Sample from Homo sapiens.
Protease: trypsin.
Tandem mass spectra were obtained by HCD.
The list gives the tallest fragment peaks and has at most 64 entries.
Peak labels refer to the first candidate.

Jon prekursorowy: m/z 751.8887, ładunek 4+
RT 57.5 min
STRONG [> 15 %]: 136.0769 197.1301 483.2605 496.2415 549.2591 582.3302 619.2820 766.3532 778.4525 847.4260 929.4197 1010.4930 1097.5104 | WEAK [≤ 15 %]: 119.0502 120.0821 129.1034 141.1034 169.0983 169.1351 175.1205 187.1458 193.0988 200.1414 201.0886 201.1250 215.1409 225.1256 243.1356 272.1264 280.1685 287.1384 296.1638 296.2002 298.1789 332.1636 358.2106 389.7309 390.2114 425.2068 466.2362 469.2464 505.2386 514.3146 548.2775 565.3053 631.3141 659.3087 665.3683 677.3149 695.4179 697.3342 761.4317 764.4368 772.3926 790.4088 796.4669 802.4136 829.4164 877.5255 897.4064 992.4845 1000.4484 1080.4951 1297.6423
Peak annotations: y1 +R 175.12; y3 +SQ 390.21; y4 +D 505.24; y5 +N 619.28; y6 +F 766.35; y7 +Y 929.42; y8 +A 1000.45; y9 +P 1097.51; y9^2 549.26; y11 +TV 1297.64; y9-NH3 1080.50; int(PA-CO) 141.10; int(PA) 169.10; int(PV-CO) 169.14; int(IT-CO) 187.15; int(PV) 197.13; int(AE) 201.09; int(TV) 201.13; int(IT) 215.14; int(AEA) 272.13; int(TVP-H2O) 280.17; int(TVP) 298.18; int(PAY) 332.16; imm(F) 120.08; imm(Y) 136.08
Potential peptides:
1. ETAEAYLGQPVKHAVITVPAYFNDSQR (confidence 0.90)
Modifications: none
Molecular formula: C135H206N36O42
Bonds covered: 9 of 26
Source protein: Heat shock 70 kDa protein 6 (HSPA6, P17066)
Residues: 131-157
Species: Homo sapiens
Observed mass: 3003.526 Da
Residues whose order the peaks leave open: E1-I16, T17-V18, S25-Q26